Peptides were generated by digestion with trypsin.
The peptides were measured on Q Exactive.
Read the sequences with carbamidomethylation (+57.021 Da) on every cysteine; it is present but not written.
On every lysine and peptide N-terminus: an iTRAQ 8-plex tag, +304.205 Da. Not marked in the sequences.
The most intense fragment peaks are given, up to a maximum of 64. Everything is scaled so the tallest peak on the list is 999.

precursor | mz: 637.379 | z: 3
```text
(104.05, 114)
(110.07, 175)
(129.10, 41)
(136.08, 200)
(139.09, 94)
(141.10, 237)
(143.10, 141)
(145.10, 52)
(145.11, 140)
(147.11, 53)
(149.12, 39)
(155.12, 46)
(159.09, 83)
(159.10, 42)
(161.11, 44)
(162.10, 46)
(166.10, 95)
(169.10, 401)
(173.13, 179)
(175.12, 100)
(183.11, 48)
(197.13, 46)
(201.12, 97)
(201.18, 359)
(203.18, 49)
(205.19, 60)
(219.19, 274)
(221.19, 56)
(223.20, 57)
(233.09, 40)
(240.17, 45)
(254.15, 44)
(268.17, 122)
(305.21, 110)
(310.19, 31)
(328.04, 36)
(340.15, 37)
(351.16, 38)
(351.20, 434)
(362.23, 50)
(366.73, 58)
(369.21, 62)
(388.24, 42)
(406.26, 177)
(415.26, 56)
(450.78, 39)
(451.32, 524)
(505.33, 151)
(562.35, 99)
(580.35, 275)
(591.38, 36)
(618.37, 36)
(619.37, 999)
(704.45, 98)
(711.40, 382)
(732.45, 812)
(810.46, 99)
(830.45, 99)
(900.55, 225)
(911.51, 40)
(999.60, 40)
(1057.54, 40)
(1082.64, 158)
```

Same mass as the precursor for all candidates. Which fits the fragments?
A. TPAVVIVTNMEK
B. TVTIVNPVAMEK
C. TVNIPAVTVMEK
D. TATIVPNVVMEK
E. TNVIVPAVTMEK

Answer: C, TVNIPAVTVMEK.

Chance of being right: 99%
Annotation:
104.05	imm(M)
141.10	internal PA-CO
169.10	internal PA
173.13	internal VT-CO
183.11	internal VT-H2O
201.12	internal VT
268.17	internal PAV
305.21	tag ion
369.21	internal PAVT
406.26	b1
451.32	y1
505.33	b2
562.35	y2-H2O
580.35	y2
591.38	a3
619.37	b3
704.45	a4
711.40	y3
732.45	b4
810.46	y4
900.55	b6
911.51	y5
999.60	b7
1082.64	b8-H2O